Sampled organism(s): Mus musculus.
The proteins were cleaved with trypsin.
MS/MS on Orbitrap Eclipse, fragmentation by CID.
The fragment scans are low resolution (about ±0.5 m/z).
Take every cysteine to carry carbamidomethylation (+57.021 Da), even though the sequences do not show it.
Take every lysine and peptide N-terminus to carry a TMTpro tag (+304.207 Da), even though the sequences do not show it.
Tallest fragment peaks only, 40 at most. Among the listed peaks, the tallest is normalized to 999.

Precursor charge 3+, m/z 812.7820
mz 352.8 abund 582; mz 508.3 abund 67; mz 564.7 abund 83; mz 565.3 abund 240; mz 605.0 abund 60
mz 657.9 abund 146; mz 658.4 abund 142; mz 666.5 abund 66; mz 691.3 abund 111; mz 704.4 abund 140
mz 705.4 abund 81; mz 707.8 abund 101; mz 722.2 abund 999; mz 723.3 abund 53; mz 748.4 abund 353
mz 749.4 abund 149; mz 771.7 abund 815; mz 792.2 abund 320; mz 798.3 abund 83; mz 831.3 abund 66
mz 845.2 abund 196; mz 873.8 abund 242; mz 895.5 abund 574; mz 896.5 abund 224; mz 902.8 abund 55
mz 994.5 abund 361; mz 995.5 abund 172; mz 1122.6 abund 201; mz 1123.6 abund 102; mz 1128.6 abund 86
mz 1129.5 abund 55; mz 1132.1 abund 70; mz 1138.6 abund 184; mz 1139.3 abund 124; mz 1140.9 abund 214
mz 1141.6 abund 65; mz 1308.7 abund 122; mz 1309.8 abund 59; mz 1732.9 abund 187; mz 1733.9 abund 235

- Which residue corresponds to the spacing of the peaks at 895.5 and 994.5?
  The gap comes to 99.0. The residue that fits is valine (V), residue mass 99.1.

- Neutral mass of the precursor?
  2435.324 Da = 3 × (m/z − 1.00728).

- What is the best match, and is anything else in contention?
  RQDPTLLWQVFGSATGVTR - very strong

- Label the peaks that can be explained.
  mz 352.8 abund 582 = b3 2+; mz 508.3 abund 67 = b6 2+; mz 564.7 abund 83 = n/a; mz 565.3 abund 240 = b7 2+; mz 605.0 abund 60 = n/a
mz 657.9 abund 146 = b8 2+; mz 658.4 abund 142 = n/a; mz 666.5 abund 66 = n/a; mz 691.3 abund 111 = y7; mz 704.4 abund 140 = b3
mz 705.4 abund 81 = b3 iso1; mz 707.8 abund 101 = n/a; mz 722.2 abund 999 = b9 2+; mz 723.3 abund 53 = n/a; mz 748.4 abund 353 = y8
mz 749.4 abund 149 = y8 iso1; mz 771.7 abund 815 = b10 2+; mz 792.2 abund 320 = n/a; mz 798.3 abund 83 = n/a; mz 831.3 abund 66 = n/a
mz 845.2 abund 196 = b11 2+; mz 873.8 abund 242 = b12 2+; mz 895.5 abund 574 = y9; mz 896.5 abund 224 = y9 iso1; mz 902.8 abund 55 = n/a
mz 994.5 abund 361 = y10; mz 995.5 abund 172 = y10 iso1; mz 1122.6 abund 201 = y11; mz 1123.6 abund 102 = y11 iso1; mz 1128.6 abund 86 = b7
mz 1129.5 abund 55 = b7 iso1; mz 1132.1 abund 70 = b18 2+; mz 1138.6 abund 184 = n/a; mz 1139.3 abund 124 = n/a; mz 1140.9 abund 214 = n/a
mz 1141.6 abund 65 = n/a; mz 1308.7 abund 122 = y12; mz 1309.8 abund 59 = y12 iso1; mz 1732.9 abund 187 = y16; mz 1733.9 abund 235 = y16 iso1

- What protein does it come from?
  Voltage-dependent calcium channel subunit alpha-2/delta-2 (Cacna2d2, Q6PHS9), residues 243 to 261.

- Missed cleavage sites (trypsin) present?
  n = 1; after R1.

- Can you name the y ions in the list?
  y7, y8, y9, y10, y11, y12 and y16.